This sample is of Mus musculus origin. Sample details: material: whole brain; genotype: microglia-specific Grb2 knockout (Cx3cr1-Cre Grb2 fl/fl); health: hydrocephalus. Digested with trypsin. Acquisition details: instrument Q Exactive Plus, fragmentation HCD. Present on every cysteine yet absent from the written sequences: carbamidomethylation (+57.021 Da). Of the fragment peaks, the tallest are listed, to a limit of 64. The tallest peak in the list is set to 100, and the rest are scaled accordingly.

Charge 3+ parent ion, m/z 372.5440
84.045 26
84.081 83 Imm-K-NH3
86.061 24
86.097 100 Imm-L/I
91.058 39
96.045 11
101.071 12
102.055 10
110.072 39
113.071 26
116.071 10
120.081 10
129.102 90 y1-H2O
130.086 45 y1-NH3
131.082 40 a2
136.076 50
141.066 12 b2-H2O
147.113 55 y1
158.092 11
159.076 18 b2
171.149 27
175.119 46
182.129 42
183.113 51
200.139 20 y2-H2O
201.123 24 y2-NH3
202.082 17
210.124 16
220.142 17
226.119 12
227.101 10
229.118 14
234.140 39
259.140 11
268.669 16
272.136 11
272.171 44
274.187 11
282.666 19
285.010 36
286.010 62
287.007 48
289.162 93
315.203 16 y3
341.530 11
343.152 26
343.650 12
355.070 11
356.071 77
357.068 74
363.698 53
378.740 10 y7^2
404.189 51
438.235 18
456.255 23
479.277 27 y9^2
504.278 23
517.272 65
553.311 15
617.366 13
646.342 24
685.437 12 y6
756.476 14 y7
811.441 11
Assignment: GTSNATRIPAK (firm, 99%)
Mods: none
Molecular formula: C46H82N16O16
Calculated mass: 1114.6095 Da
Mass error: +0.6 ppm
Matched intensity: 29%
Cleavages seen: 5 of 10
Residues whose order the peaks leave open: G1-T2, S3-N4, T6-I8, P9-A10